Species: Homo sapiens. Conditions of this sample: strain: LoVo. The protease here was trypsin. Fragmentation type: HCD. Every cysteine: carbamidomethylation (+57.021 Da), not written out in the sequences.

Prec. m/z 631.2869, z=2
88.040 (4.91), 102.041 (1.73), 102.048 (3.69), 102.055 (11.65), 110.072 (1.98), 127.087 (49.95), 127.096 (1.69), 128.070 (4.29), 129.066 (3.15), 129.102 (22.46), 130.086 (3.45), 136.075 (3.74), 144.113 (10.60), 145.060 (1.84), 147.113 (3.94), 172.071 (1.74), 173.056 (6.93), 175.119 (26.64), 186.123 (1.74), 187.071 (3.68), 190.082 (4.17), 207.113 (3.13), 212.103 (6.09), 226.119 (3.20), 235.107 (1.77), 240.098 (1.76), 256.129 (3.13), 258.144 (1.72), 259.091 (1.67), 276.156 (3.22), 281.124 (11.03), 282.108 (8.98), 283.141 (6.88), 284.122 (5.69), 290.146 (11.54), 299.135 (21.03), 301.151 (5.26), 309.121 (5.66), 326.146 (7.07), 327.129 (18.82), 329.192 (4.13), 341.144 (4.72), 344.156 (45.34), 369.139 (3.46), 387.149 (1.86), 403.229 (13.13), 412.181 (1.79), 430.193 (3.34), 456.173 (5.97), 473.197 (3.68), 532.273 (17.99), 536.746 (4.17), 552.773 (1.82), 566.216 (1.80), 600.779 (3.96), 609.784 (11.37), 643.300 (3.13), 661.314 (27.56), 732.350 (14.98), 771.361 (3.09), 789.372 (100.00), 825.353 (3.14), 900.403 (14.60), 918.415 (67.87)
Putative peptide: (carb)-DGKEGAEEIDR (leaning, 80%); or DGK(carb)EGAEEIDR (doubtful, 15%)
Too few site-determining ions to place the modification firmly.
Protein: Pre-mRNA-splicing factor 38B (PRPF38B, Q5VTL8) | Position in protein: 243-253 | Observed mass: 1260.559 Da
What each peak is, assuming the first: 789.372 y7, 918.415 y8, 344.156 b3, 661.314 y5, 175.119 y1, 327.129 b3-NH3, 532.273 y4, 732.350 y6, 900.403 y8-H2O, 403.229 y3, 102.055 E immonium, 290.146 y2, 326.146 b3-H2O, 456.173 b4-NH3, 88.040 D immonium, 187.071 internal-EG, 473.197 b4, 129.066 internal-GA, 643.300 y5-H2O, 771.361 y7-H2O, 387.149 internal-EGAE, 186.123 internal-GK, 258.144 internal-KE, 259.091 internal-EE